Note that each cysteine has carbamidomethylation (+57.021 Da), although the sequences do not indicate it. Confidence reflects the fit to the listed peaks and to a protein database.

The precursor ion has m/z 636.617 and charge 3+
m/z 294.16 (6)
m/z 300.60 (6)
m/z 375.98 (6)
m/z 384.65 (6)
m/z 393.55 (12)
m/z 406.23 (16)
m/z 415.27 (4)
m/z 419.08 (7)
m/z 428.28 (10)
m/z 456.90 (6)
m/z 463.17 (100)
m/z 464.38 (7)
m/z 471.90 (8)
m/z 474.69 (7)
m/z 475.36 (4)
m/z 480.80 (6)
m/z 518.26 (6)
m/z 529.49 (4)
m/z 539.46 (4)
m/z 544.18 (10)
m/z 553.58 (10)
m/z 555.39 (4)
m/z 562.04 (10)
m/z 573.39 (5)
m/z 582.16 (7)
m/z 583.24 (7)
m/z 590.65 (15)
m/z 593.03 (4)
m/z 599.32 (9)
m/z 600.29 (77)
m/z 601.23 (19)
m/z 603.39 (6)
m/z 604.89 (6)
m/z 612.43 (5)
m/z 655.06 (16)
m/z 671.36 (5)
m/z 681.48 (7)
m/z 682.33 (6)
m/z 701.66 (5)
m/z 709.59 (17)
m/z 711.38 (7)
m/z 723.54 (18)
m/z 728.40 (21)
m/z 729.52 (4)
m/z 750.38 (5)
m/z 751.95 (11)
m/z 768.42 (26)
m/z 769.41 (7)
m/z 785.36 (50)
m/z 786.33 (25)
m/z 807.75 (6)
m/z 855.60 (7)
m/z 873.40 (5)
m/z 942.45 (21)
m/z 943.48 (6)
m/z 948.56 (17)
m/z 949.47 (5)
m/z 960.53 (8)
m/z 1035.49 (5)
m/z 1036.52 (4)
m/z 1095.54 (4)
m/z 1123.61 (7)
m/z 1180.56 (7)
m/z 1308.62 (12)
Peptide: HRSSSGSSSSYGQHGSGSR - 0.99
Formula: C73H114N30O31
Share of listed intensity explained: 72%
Backbone bonds with an ion: 11 of 18
Protein's organism: Homo sapiens
Order not shown by the fragments: H1-R2, S16-R19
Assignments:
m/z 294.16 (6) [b2+]
m/z 300.60 (6) [?]
m/z 375.98 (6) [?]
m/z 384.65 (6) [?]
m/z 393.55 (12) [y8++ or b8++]
m/z 406.23 (16) [y4+]
m/z 415.27 (4) [?]
m/z 419.08 (7) [?]
m/z 428.28 (10) [b9-H2O++]
m/z 456.90 (6) [?]
m/z 463.17 (100) [y5+]
m/z 464.38 (7) [?]
m/z 471.90 (8) [?]
m/z 474.69 (7) [y9++]
m/z 475.36 (4) [?]
m/z 480.80 (6) [?]
m/z 518.26 (6) [y10++]
m/z 529.49 (4) [?]
m/z 539.46 (4) [?]
m/z 544.18 (10) [?]
m/z 553.58 (10) [?]
m/z 555.39 (4) [b5+]
m/z 562.04 (10) [y11++]
m/z 573.39 (5) [?]
m/z 582.16 (7) [?]
m/z 583.24 (7) [y6-NH3+]
m/z 590.65 (15) [b12++]
m/z 593.03 (4) [?]
m/z 599.32 (9) [?]
m/z 600.29 (77) [y6+]
m/z 601.23 (19) [y6+ M+1]
m/z 603.39 (6) [?]
m/z 604.89 (6) [?]
m/z 612.43 (5) [b6+]
m/z 655.06 (16) [b13++]
m/z 671.36 (5) [a7+]
m/z 681.48 (7) [?]
m/z 682.33 (6) [?]
m/z 701.66 (5) [?]
m/z 709.59 (17) [?]
m/z 711.38 (7) [y7-NH3+]
m/z 723.54 (18) [b14++]
m/z 728.40 (21) [y7+]
m/z 729.52 (4) [y7+ M+1]
m/z 750.38 (5) [?]
m/z 751.95 (11) [b15++]
m/z 768.42 (26) [b8-H2O+ or y8-NH3+]
m/z 769.41 (7) [?]
m/z 785.36 (50) [y8+]
m/z 786.33 (25) [?]
m/z 807.75 (6) [?]
m/z 855.60 (7) [?]
m/z 873.40 (5) [b9+]
m/z 942.45 (21) [b10-H2O+]
m/z 943.48 (6) [b10-H2O+ M+1]
m/z 948.56 (17) [y9+]
m/z 949.47 (5) [y9+ M+1]
m/z 960.53 (8) [b10+]
m/z 1035.49 (5) [y10+]
m/z 1036.52 (4) [y10+ M+1]
m/z 1095.54 (4) [?]
m/z 1123.61 (7) [b11+]
m/z 1180.56 (7) [b12+]
m/z 1308.62 (12) [b13+]

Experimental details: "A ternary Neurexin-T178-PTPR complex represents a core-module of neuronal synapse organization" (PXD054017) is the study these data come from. Organisms in this study: Mus musculus and Rattus norvegicus. Sample details: material: brain membrane fraction; treatment: affinity purification with anti-NRX1-3; method: Orbitrap Elite, CID top10. Proteolysis: trypsin. Fragments were measured at unit resolution, so match them within 0.5 m/z.